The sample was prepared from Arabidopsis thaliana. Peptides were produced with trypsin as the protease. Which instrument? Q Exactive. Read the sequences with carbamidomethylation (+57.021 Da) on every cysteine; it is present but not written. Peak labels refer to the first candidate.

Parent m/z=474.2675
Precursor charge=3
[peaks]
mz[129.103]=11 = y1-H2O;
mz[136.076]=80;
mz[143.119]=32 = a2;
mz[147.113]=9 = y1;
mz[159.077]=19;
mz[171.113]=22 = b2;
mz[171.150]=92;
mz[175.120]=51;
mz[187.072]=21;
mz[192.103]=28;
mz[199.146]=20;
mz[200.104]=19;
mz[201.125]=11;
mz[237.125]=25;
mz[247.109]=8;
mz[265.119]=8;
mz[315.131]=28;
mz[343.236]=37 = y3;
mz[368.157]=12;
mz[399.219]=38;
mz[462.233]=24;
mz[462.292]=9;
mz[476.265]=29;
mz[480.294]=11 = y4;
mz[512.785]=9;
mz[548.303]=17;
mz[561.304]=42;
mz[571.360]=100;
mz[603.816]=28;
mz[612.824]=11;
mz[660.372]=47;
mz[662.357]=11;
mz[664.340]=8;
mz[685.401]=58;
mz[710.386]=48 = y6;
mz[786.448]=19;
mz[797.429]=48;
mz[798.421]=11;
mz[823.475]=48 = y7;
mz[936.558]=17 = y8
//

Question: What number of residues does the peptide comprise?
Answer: The peptide is 13 residues long.

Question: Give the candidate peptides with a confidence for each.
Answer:
- VADAQIITEHPVK, near certain

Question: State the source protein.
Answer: Pyrophosphate--fructose 6-phosphate 1-phosphotransferase subunit alpha 2 (PFP-ALPHA2, Q9C9K3), residues 75 to 87; number of other genes with the same peptide: 1.

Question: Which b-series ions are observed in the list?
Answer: b2.

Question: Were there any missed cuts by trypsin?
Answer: Missed sites: 0.